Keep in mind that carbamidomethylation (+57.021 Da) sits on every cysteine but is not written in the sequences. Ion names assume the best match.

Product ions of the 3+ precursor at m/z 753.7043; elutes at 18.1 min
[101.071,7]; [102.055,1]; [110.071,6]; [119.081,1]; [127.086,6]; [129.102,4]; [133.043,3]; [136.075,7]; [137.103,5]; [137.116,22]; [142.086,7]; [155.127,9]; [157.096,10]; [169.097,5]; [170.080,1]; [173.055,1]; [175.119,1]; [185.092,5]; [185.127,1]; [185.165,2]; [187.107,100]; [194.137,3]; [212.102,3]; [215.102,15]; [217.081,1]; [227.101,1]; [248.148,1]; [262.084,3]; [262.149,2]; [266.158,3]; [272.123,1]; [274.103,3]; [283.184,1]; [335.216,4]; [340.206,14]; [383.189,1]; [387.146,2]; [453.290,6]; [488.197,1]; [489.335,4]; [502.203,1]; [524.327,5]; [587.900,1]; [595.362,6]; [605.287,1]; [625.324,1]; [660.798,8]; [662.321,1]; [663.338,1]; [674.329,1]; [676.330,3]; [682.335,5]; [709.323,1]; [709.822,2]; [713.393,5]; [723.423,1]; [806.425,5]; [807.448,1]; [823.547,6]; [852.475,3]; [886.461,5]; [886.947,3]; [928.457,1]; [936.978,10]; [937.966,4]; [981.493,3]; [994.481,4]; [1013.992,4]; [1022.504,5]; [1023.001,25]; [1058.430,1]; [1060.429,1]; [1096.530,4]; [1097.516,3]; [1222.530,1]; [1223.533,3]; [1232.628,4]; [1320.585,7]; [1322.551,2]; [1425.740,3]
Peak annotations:
immonium Q	101.071
immonium E	102.055
internal VG-28	129.102
immonium C(cam)	133.043
y1-18	137.116
y1	155.127
internal VG	157.096
internal GD	173.055
internal AL	185.127
a2	187.107
internal GK[+8.0142]	194.137
b2	215.102
internal DT	217.081
internal TC	262.084
y2-17	266.158
b3	272.123
internal GDT	274.103
y2	283.184
y3	340.206
b4	387.146
y4	453.290
b5	488.197
y5	524.327
y6	595.362
y19^3+	682.335
y13^2+	713.393
y7	723.423
y16^2+	886.461
y17-17^2+	928.457
y17^2+	936.978
y18^2+	994.481
y19-18^2+	1013.992
y19^2+	1023.001
y10	1096.530
y11	1232.628
Top candidate: DVGDTCSVGK[+8.0142]K[+8.0142]DEEQAALGQK[+8.0142]
Est. probability: 99%
PTMs: a heavy SILAC label on K10, a heavy SILAC label on K11 and a heavy SILAC label on K21
Precursor error: -0.0 ppm
Backbone bonds with an ion: 14 of 20
Source protein: Lysine-rich nucleolar protein 1 (KNOP1, Q1ED39)
Position in protein: 179-199
Organism: Homo sapiens
Stretches of unproven order: D1-V2, C6-V8, G9-K10, D12-E14

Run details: This one is from Homo sapiens. Recorded for this sample: strain: HEK293T; material: nuclear extract pull-down; extract: mononucleosome pull-down, in-gel digest; bait: H2AK119ub1 mononucleosome and unmodified H2A mononucleosome mixed. The proteins had been digested by trypsin. Mass spectrometer Q Exactive, fragmentation HCD.